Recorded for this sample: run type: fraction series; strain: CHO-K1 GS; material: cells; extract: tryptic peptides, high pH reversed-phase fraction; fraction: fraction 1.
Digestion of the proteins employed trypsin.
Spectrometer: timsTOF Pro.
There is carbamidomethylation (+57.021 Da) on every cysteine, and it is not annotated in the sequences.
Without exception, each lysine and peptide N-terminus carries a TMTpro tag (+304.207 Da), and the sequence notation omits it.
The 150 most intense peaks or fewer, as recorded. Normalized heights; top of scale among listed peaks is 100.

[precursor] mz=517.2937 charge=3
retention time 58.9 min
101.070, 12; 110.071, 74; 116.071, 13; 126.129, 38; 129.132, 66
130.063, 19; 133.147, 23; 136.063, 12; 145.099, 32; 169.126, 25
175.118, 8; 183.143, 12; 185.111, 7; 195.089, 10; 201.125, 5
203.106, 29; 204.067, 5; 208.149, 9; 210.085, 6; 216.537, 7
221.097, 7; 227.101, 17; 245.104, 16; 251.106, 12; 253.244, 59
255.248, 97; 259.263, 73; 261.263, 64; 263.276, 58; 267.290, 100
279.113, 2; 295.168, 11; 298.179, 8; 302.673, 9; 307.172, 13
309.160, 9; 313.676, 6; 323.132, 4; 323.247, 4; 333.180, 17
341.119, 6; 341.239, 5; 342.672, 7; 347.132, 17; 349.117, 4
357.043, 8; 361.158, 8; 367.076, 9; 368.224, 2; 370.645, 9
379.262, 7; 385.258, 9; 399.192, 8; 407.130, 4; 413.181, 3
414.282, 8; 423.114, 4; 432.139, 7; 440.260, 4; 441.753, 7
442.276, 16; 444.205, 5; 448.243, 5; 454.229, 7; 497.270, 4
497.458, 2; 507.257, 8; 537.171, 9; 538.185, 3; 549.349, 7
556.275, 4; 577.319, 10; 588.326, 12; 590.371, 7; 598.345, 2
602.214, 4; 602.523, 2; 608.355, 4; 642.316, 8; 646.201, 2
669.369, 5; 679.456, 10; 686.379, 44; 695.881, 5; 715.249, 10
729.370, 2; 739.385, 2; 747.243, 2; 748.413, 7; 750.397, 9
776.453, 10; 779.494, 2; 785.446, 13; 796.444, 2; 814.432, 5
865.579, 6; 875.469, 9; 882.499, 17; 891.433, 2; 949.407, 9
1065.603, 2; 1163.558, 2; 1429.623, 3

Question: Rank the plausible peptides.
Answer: {"HEPPVTAEPIR": 0.98}

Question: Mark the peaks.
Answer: imm H 110.071, reporter ion 126.129, reporter ion 129.132, reporter ion 133.147, y(1) 175.118, y(3)-NH3 368.224, y(3) 385.258, y(8) 2+ 441.753, y(4)-NH3 497.270, y(6) 686.379, y(7) 785.446, y(8) 882.499

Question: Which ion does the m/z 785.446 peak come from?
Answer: The ion y(7) gives the peak at m/z 785.446; it corresponds to the last 7 residues (VTAEPIR), charge 1+.